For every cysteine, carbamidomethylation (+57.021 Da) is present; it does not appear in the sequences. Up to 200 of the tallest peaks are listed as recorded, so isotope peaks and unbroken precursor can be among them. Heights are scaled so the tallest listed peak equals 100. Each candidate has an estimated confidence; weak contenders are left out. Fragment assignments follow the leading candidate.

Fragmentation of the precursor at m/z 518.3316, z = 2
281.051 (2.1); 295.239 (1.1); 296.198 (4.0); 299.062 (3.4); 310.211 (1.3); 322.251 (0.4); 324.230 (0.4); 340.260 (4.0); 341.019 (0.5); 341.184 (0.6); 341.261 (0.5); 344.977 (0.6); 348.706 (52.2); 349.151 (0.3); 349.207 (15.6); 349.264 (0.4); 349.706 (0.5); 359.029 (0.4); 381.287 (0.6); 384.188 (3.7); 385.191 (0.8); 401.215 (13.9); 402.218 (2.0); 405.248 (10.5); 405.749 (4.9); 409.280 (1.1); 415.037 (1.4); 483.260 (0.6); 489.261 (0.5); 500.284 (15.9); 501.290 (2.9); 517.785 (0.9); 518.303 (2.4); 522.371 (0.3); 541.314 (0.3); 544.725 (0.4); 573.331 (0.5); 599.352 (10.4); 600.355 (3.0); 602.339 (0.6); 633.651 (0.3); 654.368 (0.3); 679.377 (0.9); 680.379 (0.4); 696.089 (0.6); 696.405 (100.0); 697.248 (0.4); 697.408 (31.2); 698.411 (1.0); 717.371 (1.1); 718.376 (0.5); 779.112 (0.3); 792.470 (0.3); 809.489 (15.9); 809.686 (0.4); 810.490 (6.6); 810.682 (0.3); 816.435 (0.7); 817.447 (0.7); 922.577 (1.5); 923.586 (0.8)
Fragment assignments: 401.215 -> y3 +PER, 500.284 -> y4 +V, 599.352 -> y5 +V, 696.405 -> y6 +P, 348.706 -> y6^2+, 809.489 -> y7 +L, 405.248 -> y7^2+, 922.577 -> y8 +L, 340.260 -> b3 +LLL, 384.188 -> y3-NH3, 483.260 -> y4-NH3, 679.377 -> y6-NH3, 792.470 -> y7-NH3, 322.251 -> b3-H2O, 296.198 -> internal-PVV, 310.211 -> internal-LPV, 324.230 -> internal-LLP, 409.280 -> internal-LPVV, 341.261 -> b3 isotope, 349.207 -> y6^2+ isotope, 349.706 -> y6^2+ 2nd isotope, 385.191 -> y3-NH3 isotope, 402.218 -> y3 isotope, 405.749 -> y7^2+ isotope, 501.290 -> y4 isotope, 600.355 -> y5 isotope, 680.379 -> y6-NH3 isotope, 697.408 -> y6 isotope, 698.411 -> y6 2nd isotope, 810.490 -> y7 isotope, 923.586 -> y8 isotope
Proposed peptides:
1. LLLPVVPER | 99%
Elemental formula: C49H86N12O12 | Share of listed intensity explained: 93% | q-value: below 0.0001 | From protein: Twitching motility protein (MXAN_6705, Q1CXQ1) | Position in protein: 241-249 | Residues whose order the peaks leave open: P7-R9

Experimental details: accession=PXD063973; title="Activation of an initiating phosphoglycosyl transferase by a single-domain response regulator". This one is from Myxococcus xanthus DK 1622. Recorded for this sample: strain: DK1622 background; material: cells. The protease used was trypsin. The fragmentation method was HCD, and the measurements were made on Orbitrap Exploris 480.